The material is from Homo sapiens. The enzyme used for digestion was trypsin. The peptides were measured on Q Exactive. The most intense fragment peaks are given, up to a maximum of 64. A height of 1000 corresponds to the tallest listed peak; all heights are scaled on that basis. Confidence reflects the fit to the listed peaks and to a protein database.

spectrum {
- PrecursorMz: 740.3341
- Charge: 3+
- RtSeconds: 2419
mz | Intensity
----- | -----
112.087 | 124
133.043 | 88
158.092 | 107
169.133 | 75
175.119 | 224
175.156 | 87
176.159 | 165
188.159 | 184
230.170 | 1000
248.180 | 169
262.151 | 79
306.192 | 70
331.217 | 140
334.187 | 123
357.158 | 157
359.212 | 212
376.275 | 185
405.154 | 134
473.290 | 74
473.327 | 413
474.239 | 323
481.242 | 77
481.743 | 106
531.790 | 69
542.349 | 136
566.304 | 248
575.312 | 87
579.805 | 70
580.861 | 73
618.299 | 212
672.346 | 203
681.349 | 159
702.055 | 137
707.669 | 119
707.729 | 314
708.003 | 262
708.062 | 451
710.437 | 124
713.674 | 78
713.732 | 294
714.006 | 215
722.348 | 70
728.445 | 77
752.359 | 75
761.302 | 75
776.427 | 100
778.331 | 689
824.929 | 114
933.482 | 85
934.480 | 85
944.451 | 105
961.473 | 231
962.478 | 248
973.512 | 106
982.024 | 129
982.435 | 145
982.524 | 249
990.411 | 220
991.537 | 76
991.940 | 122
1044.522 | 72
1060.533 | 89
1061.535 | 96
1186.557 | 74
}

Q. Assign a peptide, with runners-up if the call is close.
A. [+229.1629]-EDGSSK[+229.1629]S[+79.9663]PDC[+57.0215]PVC[+57.0215]SR [high] / [+229.1629]-EDGS[+79.9663]SK[+229.1629]SPDC[+57.0215]PVC[+57.0215]SR [very low]

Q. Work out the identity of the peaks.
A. 112.087 R-NH3 immonium, 133.043 C(cam) immonium, 158.092 y1-NH3, 175.119 y1, 230.170 cleaved tag, 262.151 y2, 331.217 a1, 357.158 internal C[+57.0215]PV, 359.212 b1, 405.154 y3-NH3, 474.239 b2, 531.790 b6(2+), 566.304 b7-H3PO4(2+), 672.346 b9-H3PO4(2+), 707.669 precursor-H3PO4(3+), 708.003 precursor-H3PO4(3+)+i, 752.359 b10-H3PO4(2+), 761.302 y6-NH3, 778.331 y6, 990.411 y8